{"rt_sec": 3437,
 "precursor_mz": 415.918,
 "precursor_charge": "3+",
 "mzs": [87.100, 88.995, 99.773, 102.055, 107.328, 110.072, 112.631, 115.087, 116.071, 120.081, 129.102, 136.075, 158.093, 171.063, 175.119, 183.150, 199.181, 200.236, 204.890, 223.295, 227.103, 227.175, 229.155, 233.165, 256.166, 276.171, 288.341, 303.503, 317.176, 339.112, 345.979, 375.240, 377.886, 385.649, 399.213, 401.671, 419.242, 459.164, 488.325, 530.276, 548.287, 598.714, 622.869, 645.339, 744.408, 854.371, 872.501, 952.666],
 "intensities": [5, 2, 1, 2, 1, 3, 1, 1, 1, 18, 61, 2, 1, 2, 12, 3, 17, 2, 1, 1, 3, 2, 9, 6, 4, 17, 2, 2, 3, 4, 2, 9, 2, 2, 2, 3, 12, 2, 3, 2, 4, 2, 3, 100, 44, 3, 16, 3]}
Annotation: 175.119 -> y1 | 419.242 -> y3 | 548.287 -> y4 | 645.339 -> y5 | 744.408 -> y6 | 872.501 -> y7 | 227.175 -> b2 | 158.093 -> y1-NH3 | 530.276 -> y4-H2O | 199.181 -> a2 | 227.103 -> int. PE | 276.171 -> int. FK | 375.240 -> int. FKV | 488.325 -> int. LFKV | 102.055 -> immonium E | 120.081 -> immonium F
ID: ILFKVPEIMR (confident)
PTMs: none
Explained intensity: 65%
Backbone bonds with an ion: 7 of 9
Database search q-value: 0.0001
Protein: Family M13 non-peptidase homologue (M13 family) (A0A3Q0KBE3)
Position in protein: 591-600
Organism: Schistosoma mansoni
Measured neutral mass: 1244.732 Da
Residues whose order the peaks leave open: I8-M9

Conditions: The biological source of the sample is Schistosoma mansoni. Sample conditions: material: esophageal fragment; time: adult, 45 days after mouse infection. Digestion enzyme: trypsin.